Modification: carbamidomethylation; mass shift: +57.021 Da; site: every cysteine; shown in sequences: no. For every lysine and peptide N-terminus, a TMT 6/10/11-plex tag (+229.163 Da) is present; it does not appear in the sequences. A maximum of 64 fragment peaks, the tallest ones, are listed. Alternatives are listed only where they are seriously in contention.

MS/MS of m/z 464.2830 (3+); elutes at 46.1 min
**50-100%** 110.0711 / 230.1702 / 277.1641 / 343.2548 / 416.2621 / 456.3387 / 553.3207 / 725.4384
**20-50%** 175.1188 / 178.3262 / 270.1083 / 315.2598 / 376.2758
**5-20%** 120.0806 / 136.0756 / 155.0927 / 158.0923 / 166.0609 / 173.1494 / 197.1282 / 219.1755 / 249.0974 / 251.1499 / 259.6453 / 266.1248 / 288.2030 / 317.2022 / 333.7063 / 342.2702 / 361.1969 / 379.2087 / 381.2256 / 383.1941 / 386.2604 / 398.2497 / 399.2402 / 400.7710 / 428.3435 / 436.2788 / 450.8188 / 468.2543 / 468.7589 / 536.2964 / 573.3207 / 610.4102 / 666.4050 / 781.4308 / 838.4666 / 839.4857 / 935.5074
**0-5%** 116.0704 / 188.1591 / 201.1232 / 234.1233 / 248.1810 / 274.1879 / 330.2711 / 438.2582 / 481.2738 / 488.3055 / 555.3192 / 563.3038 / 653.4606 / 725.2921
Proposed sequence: LLPGDIHQIR (99%)
Calculated mass: 1389.8295 Da | Intensity explained: 77% | Cleavages seen: 8 of 9 | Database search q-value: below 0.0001 | Protein match: Dedicator of cytokinesis protein 1 (DOCK1, Q14185)
Marked peaks: 110.07 (imm H), 158.09 (y1-NH3), 175.12 (y1), 230.17 (intact tag), 251.15 (int(IH)), 266.12 (int(HQ)), 270.11 (int(PGD)), 277.16 (y4^2+), 288.20 (y2), 315.26 (a1), 333.71 (y5^2+), 343.25 (b1), 379.21 (int(IHQ)), 383.19 (int(LPGD)), 398.25 (y3-H2O), 416.26 (y3), 428.34 (a2), 456.34 (b2), 468.25 (y8^2+), 536.30 (y4-NH3), 553.32 (y4), 610.41 (b4), 666.41 (y5), 725.44 (b5), 781.43 (y6), 935.51 (y8)

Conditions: The sample was prepared from Homo sapiens. Sample conditions: material: cultured cells. Cleaved with trypsin. MS2 spectra: HCD, acquired on Orbitrap Fusion Lumos.